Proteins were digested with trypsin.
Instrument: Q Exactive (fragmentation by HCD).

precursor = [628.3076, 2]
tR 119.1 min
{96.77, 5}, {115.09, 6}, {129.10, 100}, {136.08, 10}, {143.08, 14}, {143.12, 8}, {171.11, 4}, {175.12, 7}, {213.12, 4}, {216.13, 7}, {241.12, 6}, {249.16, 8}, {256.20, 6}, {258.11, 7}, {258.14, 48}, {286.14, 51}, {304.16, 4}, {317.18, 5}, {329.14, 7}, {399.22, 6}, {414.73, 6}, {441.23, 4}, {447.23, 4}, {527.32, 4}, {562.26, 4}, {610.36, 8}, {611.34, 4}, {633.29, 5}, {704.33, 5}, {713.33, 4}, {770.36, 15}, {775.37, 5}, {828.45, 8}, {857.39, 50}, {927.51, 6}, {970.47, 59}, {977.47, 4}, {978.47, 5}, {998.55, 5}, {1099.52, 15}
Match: [Carbamidomethyl]-VEISGFNNYR [good]
PTMs: carbamidomethylation on the N-terminus
Molecular formula: C55H82N16O18
Error: +1.1 ppm
Explained intensity: 69%
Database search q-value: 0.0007
Observed mass: 1254.601 Da
Peak annotations: y(1) = 175.12 | y(5) = 713.33 | y(6) = 770.36 | y(7) = 857.39 | y(8) = 970.47 | y(9) = 1099.52 | b(2) = 286.14 | b(3) = 399.22 | a(1) = 129.10 | a(2) = 258.14 | Y immonium = 136.08